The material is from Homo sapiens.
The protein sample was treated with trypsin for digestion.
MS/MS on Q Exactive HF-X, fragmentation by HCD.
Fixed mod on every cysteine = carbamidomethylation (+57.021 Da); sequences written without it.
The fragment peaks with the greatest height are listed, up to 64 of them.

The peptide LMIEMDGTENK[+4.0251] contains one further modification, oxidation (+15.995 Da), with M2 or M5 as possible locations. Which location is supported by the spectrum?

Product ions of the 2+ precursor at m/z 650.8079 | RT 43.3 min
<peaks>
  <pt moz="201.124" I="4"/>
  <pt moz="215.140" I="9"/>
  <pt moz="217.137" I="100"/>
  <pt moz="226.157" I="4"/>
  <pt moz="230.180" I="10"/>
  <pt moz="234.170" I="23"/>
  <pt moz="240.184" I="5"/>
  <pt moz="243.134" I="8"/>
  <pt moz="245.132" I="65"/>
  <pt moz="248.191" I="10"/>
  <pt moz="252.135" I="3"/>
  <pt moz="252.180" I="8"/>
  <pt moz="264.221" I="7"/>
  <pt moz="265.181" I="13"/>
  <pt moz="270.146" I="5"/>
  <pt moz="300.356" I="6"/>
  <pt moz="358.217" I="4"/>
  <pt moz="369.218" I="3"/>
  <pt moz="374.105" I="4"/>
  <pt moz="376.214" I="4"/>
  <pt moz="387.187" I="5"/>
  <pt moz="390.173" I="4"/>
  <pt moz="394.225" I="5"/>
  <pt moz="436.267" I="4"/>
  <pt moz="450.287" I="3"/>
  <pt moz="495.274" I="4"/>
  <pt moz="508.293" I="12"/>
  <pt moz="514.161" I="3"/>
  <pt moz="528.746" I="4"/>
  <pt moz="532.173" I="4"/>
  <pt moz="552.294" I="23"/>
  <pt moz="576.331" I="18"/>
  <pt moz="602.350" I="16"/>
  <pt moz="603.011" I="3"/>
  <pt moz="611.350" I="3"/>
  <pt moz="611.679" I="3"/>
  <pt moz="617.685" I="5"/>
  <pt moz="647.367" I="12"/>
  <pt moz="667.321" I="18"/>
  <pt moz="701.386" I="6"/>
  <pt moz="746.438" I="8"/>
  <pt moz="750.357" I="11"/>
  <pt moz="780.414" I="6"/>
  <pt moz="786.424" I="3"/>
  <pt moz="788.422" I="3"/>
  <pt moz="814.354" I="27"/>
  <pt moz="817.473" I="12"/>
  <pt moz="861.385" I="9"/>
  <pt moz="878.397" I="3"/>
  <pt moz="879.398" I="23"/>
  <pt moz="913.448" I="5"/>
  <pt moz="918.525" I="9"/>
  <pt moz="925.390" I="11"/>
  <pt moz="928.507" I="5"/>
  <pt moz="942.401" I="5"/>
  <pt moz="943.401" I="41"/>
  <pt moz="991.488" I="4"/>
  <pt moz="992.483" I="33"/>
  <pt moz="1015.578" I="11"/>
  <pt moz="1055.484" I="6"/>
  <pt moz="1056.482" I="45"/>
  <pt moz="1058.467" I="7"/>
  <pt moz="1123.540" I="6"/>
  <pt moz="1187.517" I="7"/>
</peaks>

The modified residue is M5: LMIEM[+15.9949]DGTENK[+4.0251]. The modification must be on M5, not on M2, to fit b2 at 245.132, y8 at 943.401 and y9 at 1056.482.

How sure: 0.99
Peak identities:
mz,ion
217.137,a2
245.132,b2
1056.482,y9
943.401,y8
992.483,y9-64
814.354,y7
879.398,y8-64
552.294,y5
667.321,y6
265.181,y2
925.390,y8-18
750.357,y7-64
215.140,int. IE-28
243.134,int. IE
1187.517,y10
394.225,y3
358.217,b3
495.274,y4
528.746,y9^2
376.214,y3-18
390.173,int. IEM[+15.9949]